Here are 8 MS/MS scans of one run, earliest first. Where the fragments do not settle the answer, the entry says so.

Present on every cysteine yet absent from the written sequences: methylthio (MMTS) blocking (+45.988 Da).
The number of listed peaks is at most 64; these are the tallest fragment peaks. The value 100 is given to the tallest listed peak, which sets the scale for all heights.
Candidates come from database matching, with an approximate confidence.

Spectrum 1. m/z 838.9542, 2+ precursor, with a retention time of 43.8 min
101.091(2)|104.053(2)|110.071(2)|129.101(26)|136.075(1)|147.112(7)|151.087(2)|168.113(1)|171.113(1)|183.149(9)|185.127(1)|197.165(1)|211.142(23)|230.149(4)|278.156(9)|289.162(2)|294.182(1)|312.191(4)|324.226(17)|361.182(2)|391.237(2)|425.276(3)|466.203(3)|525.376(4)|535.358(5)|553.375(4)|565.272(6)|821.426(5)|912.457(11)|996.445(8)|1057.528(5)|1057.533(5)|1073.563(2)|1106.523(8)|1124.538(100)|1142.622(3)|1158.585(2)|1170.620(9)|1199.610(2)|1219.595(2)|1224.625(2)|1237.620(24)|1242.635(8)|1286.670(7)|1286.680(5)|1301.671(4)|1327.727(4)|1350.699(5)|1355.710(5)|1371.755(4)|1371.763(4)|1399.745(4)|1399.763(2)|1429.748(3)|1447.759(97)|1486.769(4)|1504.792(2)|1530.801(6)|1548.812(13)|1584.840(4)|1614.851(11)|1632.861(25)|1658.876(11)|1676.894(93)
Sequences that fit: {"KTPLLPDSAQVNIMK, carrying a sodium ion in place of a proton (+21.982 Da) at an undetermined site": "45%", "KTPILPDSAQVNIMK, carrying a sodium ion in place of a proton (+21.982 Da) at an undetermined site": "45%"}
Assigned peaks (best match):
101.091(2) [?]|104.053(2) [imm. M]|110.071(2) [?]|129.101(26) [y1-18]|136.075(1) [?]|147.112(7) [y1]|151.087(2) [?]|168.113(1) [?]|171.113(1) [?]|183.149(9) [internal-PL-28]|185.127(1) [?]|197.165(1) [?]|211.142(23) [internal-PL]|230.149(4) [b2]|278.156(9) [y2]|289.162(2) [?]|294.182(1) [internal-TPL-18]|312.191(4) [internal-TPL]|324.226(17) [internal-PLL]|361.182(2) [?]|391.237(2) [y3]|425.276(3) [internal-TPLL]|466.203(3) [?]|525.376(4) [a5]|535.358(5) [b5-18]|553.375(4) [b5]|565.272(6) [?]|821.426(5) [?]|912.457(11) [?]|996.445(8) [?]|1057.528(5) [?]|1057.533(5) [?]|1073.563(2) [b10]|1106.523(8) [y10-18]|1124.538(100) [y10]|1142.622(3) [?]|1158.585(2) [?]|1170.620(9) [?]|1199.610(2) [?]|1219.595(2) [y11-18]|1224.625(2) [?]|1237.620(24) [y11]|1242.635(8) [?]|1286.670(7) [b12]|1286.680(5) [?]|1301.671(4) [?]|1327.727(4) [?]|1350.699(5) [y12]|1355.710(5) [?]|1371.755(4) [?]|1371.763(4) [a13]|1399.745(4) [?]|1399.763(2) [b13]|1429.748(3) [y13-18]|1447.759(97) [y13]|1486.769(4) [?]|1504.792(2) [?]|1530.801(6) [b14]|1548.812(13) [y14]|1584.840(4) [?]|1614.851(11) [?]|1632.861(25) [?]|1658.876(11) [?]|1676.894(93) [precursor]

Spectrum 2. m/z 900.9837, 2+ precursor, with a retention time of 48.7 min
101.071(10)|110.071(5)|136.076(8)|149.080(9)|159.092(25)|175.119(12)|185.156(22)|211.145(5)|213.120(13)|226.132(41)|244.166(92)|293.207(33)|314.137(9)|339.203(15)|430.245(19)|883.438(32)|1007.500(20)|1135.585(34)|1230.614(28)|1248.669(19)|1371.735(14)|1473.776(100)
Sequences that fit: {"IVDPQIKEYN(+0.98)GIWPK": "80%"}
Assigned peaks:
101.071(10) [imm. Q]|110.071(5) [?]|136.076(8) [imm. Y]|149.080(9) [?]|159.092(25) [imm. W]|175.119(12) [?]|185.156(22) [?]|211.145(5) [?]|213.120(13) [?]|226.132(41) [?]|244.166(92) [y2]|293.207(33) [?]|314.137(9) [?]|339.203(15) [internal-PQI]|430.245(19) [y3]|883.438(32) [?]|1007.500(20) [y8]|1135.585(34) [y9]|1230.614(28) [?]|1248.669(19) [y10]|1371.735(14) [b12]|1473.776(100) [y12]

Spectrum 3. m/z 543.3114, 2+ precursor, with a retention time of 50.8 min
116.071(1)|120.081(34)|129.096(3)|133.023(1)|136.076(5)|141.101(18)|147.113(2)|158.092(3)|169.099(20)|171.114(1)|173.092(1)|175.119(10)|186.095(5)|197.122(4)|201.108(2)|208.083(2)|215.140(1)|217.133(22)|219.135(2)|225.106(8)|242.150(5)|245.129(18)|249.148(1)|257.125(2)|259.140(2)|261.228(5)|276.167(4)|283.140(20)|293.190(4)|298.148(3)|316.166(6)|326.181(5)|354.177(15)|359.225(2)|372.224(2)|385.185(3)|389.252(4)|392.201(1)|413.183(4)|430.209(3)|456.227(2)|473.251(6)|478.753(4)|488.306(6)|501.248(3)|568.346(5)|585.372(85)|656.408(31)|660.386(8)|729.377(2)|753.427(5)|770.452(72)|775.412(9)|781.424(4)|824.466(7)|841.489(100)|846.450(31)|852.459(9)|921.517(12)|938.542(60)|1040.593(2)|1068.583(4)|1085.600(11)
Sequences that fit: {"FPANAPVITR": "99%"}
PTMs: none; Chemical formula: C50H80N14O13; Cleavages seen: 8 of 9; Termini: one end was not made by the enzyme
Assigned peaks:
116.071(1) [?]|120.081(34) [imm. F]|129.096(3) [?]|133.023(1) [?]|136.076(5) [?]|141.101(18) [?]|147.113(2) [?]|158.092(3) [y1-17]|169.099(20) [?]|171.114(1) [?]|173.092(1) [?]|175.119(10) [y1]|186.095(5) [?]|197.122(4) [?]|201.108(2) [?]|208.083(2) [?]|215.140(1) [internal-IT]|217.133(22) [a2]|219.135(2) [?]|225.106(8) [?]|242.150(5) [?]|245.129(18) [b2]|249.148(1) [?]|257.125(2) [internal-ANA]|259.140(2) [y2-17]|261.228(5) [?]|276.167(4) [y2]|283.140(20) [internal-PAN]|293.190(4) [y5^2+]|298.148(3) [?]|316.166(6) [b3]|326.181(5) [?]|354.177(15) [internal-PANA]|359.225(2) [?]|372.224(2) [y3-17]|385.185(3) [?]|389.252(4) [y3]|392.201(1) [?]|413.183(4) [b4-17]|430.209(3) [b4]|456.227(2) [?]|473.251(6) [a5]|478.753(4) [?]|488.306(6) [?]|501.248(3) [b5]|568.346(5) [y5-17]|585.372(85) [y5]|656.408(31) [y6]|660.386(8) [?]|729.377(2) [?]|753.427(5) [y7-17]|770.452(72) [y7]|775.412(9) [?]|781.424(4) [?]|824.466(7) [y8-17]|841.489(100) [y8]|846.450(31) [?]|852.459(9) [?]|921.517(12) [y9-17]|938.542(60) [y9]|1040.593(2) [?]|1068.583(4) [?]|1085.600(11) [?]

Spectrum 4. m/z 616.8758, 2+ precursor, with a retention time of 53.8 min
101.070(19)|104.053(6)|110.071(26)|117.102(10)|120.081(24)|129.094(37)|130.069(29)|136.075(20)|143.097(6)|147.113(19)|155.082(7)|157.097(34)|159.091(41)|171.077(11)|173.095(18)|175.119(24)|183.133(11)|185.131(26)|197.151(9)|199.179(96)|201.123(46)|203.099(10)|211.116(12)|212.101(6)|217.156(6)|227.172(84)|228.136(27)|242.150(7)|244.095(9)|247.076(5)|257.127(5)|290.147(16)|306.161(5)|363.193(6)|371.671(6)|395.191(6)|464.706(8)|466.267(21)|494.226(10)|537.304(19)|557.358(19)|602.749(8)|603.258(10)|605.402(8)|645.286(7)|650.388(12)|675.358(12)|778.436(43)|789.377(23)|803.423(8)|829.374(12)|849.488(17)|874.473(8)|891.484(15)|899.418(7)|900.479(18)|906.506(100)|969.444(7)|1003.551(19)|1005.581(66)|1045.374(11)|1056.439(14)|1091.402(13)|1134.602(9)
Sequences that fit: {"LLVGAGALAYGVK picked at isotope +1": "99%"}
PTMs: none; Chemical formula: C58H98N14O15; Cleavages seen: 7 of 12
Assigned peaks:
101.070(19) [?]|104.053(6) [?]|110.071(26) [?]|117.102(10) [?]|120.081(24) [?]|129.094(37) [?]|130.069(29) [?]|136.075(20) [imm. Y]|143.097(6) [?]|147.113(19) [y1]|155.082(7) [?]|157.097(34) [?]|159.091(41) [?]|171.077(11) [?]|173.095(18) [?]|175.119(24) [?]|183.133(11) [?]|185.131(26) [?]|197.151(9) [?]|199.179(96) [a2]|201.123(46) [?]|203.099(10) [?]|211.116(12) [?]|212.101(6) [?]|217.156(6) [?]|227.172(84) [b2]|228.136(27) [internal-VGA]|242.150(7) [internal-GAL]|244.095(9) [?]|247.076(5) [?]|257.127(5) [internal-GAGA]|290.147(16) [?]|306.161(5) [?]|363.193(6) [?]|371.671(6) [?]|395.191(6) [?]|464.706(8) [?]|466.267(21) [y4]|494.226(10) [?]|537.304(19) [y5]|557.358(19) [?]|602.749(8) [?]|603.258(10) [?]|605.402(8) [?]|645.286(7) [?]|650.388(12) [y6]|675.358(12) [?]|778.436(43) [?]|789.377(23) [?]|803.423(8) [?]|829.374(12) [?]|849.488(17) [y9]|874.473(8) [?]|891.484(15) [?]|899.418(7) [?]|900.479(18) [?]|906.506(100) [y10]|969.444(7) [?]|1003.551(19) [?]|1005.581(66) [y11]|1045.374(11) [?]|1056.439(14) [?]|1091.402(13) [?]|1134.602(9) [?]

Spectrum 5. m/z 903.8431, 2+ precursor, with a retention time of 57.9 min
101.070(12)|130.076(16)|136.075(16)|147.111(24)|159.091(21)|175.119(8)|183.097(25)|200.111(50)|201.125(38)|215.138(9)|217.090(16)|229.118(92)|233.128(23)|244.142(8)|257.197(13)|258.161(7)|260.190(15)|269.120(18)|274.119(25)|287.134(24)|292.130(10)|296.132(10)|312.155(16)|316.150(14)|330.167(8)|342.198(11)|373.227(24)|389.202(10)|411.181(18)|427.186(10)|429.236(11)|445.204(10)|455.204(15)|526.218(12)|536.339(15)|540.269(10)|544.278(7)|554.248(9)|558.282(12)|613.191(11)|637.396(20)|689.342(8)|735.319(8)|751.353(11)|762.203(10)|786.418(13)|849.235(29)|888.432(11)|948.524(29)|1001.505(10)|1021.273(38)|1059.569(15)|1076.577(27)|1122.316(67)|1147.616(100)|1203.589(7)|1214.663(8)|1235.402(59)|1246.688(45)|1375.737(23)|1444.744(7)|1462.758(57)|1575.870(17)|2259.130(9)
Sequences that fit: {"AQSWVITGDSCSDDCK": "99%"}
PTMs: only the fixed ones; Chemical formula: C71H111N19O28S4; Cleavages seen: 8 of 15; Termini: one end was not made by the enzyme
Assigned peaks:
101.070(12) [imm. Q]|130.076(16) [?]|136.075(16) [?]|147.111(24) [y1]|159.091(21) [imm. W]|175.119(8) [?]|183.097(25) [?]|200.111(50) [?]|201.125(38) [?]|215.138(9) [?]|217.090(16) [?]|229.118(92) [?]|233.128(23) [?]|244.142(8) [?]|257.197(13) [?]|258.161(7) [?]|260.190(15) [?]|269.120(18) [b3-18]|274.119(25) [?]|287.134(24) [b3]|292.130(10) [?]|296.132(10) [?]|312.155(16) [?]|316.150(14) [?]|330.167(8) [?]|342.198(11) [?]|373.227(24) [?]|389.202(10) [?]|411.181(18) [?]|427.186(10) [?]|429.236(11) [?]|445.204(10) [?]|455.204(15) [b4-18]|526.218(12) [?]|536.339(15) [?]|540.269(10) [?]|544.278(7) [?]|554.248(9) [?]|558.282(12) [?]|613.191(11) [y5]|637.396(20) [?]|689.342(8) [?]|735.319(8) [?]|751.353(11) [?]|762.203(10) [y6]|786.418(13) [b7]|849.235(29) [y7]|888.432(11) [?]|948.524(29) [?]|1001.505(10) [?]|1021.273(38) [y9]|1059.569(15) [?]|1076.577(27) [?]|1122.316(67) [y10]|1147.616(100) [?]|1203.589(7) [?]|1214.663(8) [?]|1235.402(59) [y11]|1246.688(45) [?]|1375.737(23) [?]|1444.744(7) [?]|1462.758(57) [?]|1575.870(17) [?]|2259.130(9) [?]

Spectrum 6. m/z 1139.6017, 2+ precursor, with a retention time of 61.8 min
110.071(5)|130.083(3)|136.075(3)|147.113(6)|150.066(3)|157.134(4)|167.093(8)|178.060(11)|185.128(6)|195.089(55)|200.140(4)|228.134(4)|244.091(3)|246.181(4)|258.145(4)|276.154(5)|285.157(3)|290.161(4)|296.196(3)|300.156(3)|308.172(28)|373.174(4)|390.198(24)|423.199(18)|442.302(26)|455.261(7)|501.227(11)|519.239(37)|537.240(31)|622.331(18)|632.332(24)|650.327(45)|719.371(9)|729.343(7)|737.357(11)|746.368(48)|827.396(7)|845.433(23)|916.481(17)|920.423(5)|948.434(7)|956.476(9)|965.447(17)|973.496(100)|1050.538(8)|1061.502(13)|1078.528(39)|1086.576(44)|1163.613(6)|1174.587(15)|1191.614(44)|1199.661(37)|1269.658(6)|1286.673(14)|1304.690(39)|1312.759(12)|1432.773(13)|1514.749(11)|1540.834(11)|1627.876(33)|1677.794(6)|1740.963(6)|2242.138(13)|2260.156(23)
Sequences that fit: {"GHLDNISNNLLIGAVNIENEK picked at isotope +1": "99%"}
PTMs: none; Chemical formula: C97H161N29O34; Cleavages seen: 18 of 20
Assigned peaks:
110.071(5) [imm. H]|130.083(3) [?]|136.075(3) [?]|147.113(6) [y1]|150.066(3) [?]|157.134(4) [?]|167.093(8) [a2]|178.060(11) [?]|185.128(6) [?]|195.089(55) [b2]|200.140(4) [internal-NI-28]|228.134(4) [internal-NI]|244.091(3) [internal-EN]|246.181(4) [?]|258.145(4) [y2-18]|276.154(5) [y2]|285.157(3) [internal-AVN]|290.161(4) [b3-18]|296.196(3) [?]|300.156(3) [?]|308.172(28) [b3]|373.174(4) [y3-17]|390.198(24) [y3]|423.199(18) [b4]|442.302(26) [?]|455.261(7) [internal-NNLL]|501.227(11) [y4-18]|519.239(37) [y4]|537.240(31) [b5]|622.331(18) [a6]|632.332(24) [y5]|650.327(45) [b6]|719.371(9) [?]|729.343(7) [y6-17]|737.357(11) [b7]|746.368(48) [y6]|827.396(7) [?]|845.433(23) [y7]|916.481(17) [y8]|920.423(5) [?]|948.434(7) [b9-17]|956.476(9) [y9-17]|965.447(17) [b9]|973.496(100) [y9]|1050.538(8) [a10]|1061.502(13) [b10-17]|1078.528(39) [b10]|1086.576(44) [y10]|1163.613(6) [a11]|1174.587(15) [b11-17]|1191.614(44) [b11]|1199.661(37) [y11]|1269.658(6) [?]|1286.673(14) [b12-18]|1304.690(39) [b12]|1312.759(12) [y12]|1432.773(13) [b14]|1514.749(11) [?]|1540.834(11) [y14]|1627.876(33) [y15]|1677.794(6) [?]|1740.963(6) [y16]|2242.138(13) [?]|2260.156(23) [?]

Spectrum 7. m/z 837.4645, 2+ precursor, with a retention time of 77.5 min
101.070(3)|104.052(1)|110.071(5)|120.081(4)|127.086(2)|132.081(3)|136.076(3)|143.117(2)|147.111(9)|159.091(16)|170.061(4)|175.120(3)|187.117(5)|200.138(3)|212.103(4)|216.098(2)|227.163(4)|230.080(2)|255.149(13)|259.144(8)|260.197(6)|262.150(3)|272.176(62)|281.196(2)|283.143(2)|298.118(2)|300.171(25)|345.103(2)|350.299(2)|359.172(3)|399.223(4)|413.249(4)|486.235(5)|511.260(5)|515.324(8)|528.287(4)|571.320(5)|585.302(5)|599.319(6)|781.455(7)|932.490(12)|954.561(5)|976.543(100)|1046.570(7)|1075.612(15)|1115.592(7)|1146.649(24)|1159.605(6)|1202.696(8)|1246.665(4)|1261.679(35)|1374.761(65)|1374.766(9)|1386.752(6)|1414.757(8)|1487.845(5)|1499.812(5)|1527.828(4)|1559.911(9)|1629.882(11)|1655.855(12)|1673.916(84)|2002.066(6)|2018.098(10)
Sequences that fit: no reliable match

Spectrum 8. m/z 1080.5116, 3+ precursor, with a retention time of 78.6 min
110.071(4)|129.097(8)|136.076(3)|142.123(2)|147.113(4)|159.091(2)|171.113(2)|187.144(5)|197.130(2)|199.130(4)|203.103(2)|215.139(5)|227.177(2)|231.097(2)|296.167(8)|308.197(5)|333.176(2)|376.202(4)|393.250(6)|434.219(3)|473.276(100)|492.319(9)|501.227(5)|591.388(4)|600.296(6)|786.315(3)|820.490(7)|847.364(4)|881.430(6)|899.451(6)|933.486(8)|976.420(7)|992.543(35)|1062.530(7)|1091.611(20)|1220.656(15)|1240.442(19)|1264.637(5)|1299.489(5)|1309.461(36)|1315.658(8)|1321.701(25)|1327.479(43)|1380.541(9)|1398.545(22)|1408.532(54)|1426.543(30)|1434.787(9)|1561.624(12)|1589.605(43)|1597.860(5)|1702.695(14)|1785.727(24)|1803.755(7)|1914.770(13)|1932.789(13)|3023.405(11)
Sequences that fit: {"LTPPTPEEMGHCDSVYLTEVGDTQVVVFK picked at isotope +2": "90%"}
PTMs: only the fixed ones; Chemical formula: C142H221N33O47S3; Cleavages seen: 12 of 28
Assigned peaks:
110.071(4) [imm. H]|129.097(8) [?]|136.076(3) [imm. Y]|142.123(2) [?]|147.113(4) [y1]|159.091(2) [?]|171.113(2) [?]|187.144(5) [a2]|197.130(2) [y3^2+]|199.130(4) [?]|203.103(2) [?]|215.139(5) [b2]|227.177(2) [?]|231.097(2) [?]|296.167(8) [?]|308.197(5) [?]|333.176(2) [?]|376.202(4) [?]|393.250(6) [y3]|434.219(3) [?]|473.276(100) [?]|492.319(9) [y4]|501.227(5) [?]|591.388(4) [y5]|600.296(6) [?]|786.315(3) [?]|820.490(7) [y7]|847.364(4) [?]|881.430(6) [?]|899.451(6) [?]|933.486(8) [?]|976.420(7) [?]|992.543(35) [y9]|1062.530(7) [?]|1091.611(20) [y10]|1220.656(15) [y11]|1240.442(19) [?]|1264.637(5) [?]|1299.489(5) [?]|1309.461(36) [?]|1315.658(8) [?]|1321.701(25) [y12]|1327.479(43) [?]|1380.541(9) [?]|1398.545(22) [?]|1408.532(54) [?]|1426.543(30) [?]|1434.787(9) [y13]|1561.624(12) [?]|1589.605(43) [?]|1597.860(5) [y14]|1702.695(14) [?]|1785.727(24) [b16-18]|1803.755(7) [b16]|1914.770(13) [?]|1932.789(13) [?]|3023.405(11) [y27]

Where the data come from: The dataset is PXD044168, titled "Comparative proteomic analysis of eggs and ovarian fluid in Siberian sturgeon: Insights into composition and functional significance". The sample was obtained from Acipenser baerii. The proteins had been digested by trypsin. What were the spectra measured on? Orbitrap Exploris 480.